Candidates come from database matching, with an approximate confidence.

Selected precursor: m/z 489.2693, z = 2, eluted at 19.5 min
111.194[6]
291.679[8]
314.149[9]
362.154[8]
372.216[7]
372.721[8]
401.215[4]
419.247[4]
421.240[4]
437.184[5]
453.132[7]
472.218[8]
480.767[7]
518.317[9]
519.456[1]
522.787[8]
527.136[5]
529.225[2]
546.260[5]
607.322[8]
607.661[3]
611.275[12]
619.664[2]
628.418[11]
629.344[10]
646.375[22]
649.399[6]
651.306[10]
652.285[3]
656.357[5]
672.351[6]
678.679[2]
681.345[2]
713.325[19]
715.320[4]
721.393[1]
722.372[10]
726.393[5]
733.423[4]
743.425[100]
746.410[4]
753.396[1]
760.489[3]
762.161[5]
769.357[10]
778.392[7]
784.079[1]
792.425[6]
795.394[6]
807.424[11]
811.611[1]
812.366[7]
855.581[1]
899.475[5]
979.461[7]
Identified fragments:
419.247,y3 +MLR
518.317,y4 +V
646.375,y5 +Q
743.425,y6 +P
372.216,y6^2+
629.344,y5-NH3
726.393,y6-NH3
314.149,b3-H2O
Sequences that fit: {"YAPQVMLR": "95%"}
Formula: C44H72N12O11S; Mass error: +7.8 ppm; Explained intensity: 38%; Cleavages seen: 4 of 7; Measured neutral mass: 976.524 Da

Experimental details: Sample: Phytophthora nicotianae. Sample details: material: zoospore flagella membrane fraction; time: zoospore stage; medium: V8 liquid medium, then 2% water agar for 7 days, zoospores released in water; extract: membrane-enriched (Mem-PER), SDS-PAGE gel band in-gel tryptic digest. The digesting enzyme was trypsin. MS/MS acquired on timsTOF Pro.